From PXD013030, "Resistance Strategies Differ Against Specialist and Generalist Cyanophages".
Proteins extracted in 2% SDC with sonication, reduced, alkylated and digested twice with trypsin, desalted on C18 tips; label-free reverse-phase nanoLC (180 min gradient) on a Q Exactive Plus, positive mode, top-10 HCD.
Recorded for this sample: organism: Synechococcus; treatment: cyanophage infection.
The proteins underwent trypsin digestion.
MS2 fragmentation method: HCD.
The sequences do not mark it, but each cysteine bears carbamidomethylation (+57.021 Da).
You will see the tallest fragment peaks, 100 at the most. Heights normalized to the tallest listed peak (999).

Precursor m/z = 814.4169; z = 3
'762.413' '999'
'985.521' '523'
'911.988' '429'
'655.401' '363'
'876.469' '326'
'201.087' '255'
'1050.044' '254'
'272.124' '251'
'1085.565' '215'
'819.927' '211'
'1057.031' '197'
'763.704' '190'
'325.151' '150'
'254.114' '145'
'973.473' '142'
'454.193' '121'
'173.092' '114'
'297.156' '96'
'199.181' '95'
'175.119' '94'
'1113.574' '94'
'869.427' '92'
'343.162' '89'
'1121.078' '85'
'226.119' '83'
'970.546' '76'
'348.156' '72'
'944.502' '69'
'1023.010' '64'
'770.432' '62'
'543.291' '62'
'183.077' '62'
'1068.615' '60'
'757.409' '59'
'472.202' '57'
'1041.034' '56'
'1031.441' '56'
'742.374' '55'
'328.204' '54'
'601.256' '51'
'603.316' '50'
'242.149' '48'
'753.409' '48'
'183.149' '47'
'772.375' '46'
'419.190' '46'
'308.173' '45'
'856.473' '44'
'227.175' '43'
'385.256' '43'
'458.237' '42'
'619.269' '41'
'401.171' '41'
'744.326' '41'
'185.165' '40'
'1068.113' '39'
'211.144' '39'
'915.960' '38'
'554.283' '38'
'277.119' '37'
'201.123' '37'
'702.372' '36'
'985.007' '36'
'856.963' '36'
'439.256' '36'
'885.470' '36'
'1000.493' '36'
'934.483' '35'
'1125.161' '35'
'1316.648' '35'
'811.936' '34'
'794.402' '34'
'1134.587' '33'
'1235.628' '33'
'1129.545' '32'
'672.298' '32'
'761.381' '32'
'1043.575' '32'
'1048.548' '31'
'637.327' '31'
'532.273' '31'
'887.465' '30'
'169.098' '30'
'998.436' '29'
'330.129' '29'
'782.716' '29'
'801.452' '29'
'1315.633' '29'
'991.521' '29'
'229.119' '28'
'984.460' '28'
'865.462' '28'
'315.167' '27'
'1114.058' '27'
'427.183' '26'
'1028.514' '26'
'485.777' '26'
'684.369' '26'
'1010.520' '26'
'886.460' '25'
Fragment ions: 175.119 is y(1); 385.256 is y(3); 655.401 is y(5); 328.204 is y(5)++; 770.432 is y(6); 970.546 is y(8); 485.777 is y(8)++; 1085.565 is y(9); 543.291 is y(9)++; 762.413 is y(13)++; 819.927 is y(14)++; 876.469 is y(15)++; 911.988 is y(16)++; 985.521 is y(17)++; 1050.044 is y(18)++; 1121.078 is y(20)++; 201.087 is b(2); 272.124 is b(3); 343.162 is b(4); 472.202 is b(5); 619.269 is b(6); 1041.034 is y(18)-H2O++; 183.077 is b(2)-H2O; 254.114 is b(3)-H2O; 325.151 is b(4)-H2O; 454.193 is b(5)-H2O; 601.256 is b(6)-H2O; 672.298 is b(7)-H2O; 173.092 is a(2); 315.167 is a(4); 183.149 is internal PL-CO; 199.181 is internal LL-CO; 201.123 is internal LS; 211.144 is internal PL; 227.175 is internal LL; 229.119 is internal LD; 277.119 is internal EF; 348.156 is internal AEF; 419.190 is internal AAEF; 439.256 is internal LDPL; 554.283 is internal PLLDD
Rank 1: EAAAEFALDPLLDDLSN[+0.9840]NRPLR
Match confidence: 98%
Modified residues: deamidation on N17 | Mass error: +2.2 ppm | Intensity explained: 67% | Bonds covered: 14 of 21 | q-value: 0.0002 | Precursor neutral mass: 2440.229 Da | Residues the ladder does not order: E1-A2, P10-D13, L15-S16, N18-R19, P20-L21